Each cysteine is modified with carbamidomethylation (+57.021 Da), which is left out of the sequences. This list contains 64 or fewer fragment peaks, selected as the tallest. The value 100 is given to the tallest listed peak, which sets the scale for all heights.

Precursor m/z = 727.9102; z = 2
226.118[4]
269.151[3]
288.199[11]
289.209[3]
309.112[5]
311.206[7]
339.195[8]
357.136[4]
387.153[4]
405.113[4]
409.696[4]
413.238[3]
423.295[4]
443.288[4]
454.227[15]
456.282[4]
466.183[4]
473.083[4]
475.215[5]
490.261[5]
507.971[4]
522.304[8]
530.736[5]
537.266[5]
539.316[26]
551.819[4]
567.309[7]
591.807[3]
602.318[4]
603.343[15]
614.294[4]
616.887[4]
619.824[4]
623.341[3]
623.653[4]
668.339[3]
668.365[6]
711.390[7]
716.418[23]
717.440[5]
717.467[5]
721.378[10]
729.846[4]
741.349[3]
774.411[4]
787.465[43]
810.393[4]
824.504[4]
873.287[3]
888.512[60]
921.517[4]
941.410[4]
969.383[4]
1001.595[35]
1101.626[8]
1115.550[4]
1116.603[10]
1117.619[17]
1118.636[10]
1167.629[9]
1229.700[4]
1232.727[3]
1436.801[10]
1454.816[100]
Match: no peptide assigned

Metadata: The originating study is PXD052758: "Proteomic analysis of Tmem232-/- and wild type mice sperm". In terms of species, the sample is from Mus musculus. Sample details: material: sperm from caudal epididymis; time: 8 weeks old; multiplexed genotypes: Tmem232 knockout and wild type. Peptides were produced with trypsin as the protease. Spectrometer: timsTOF Pro. The peak lists were processed by MaxQuant, which moves fragments of known charge to their 1+ m/z.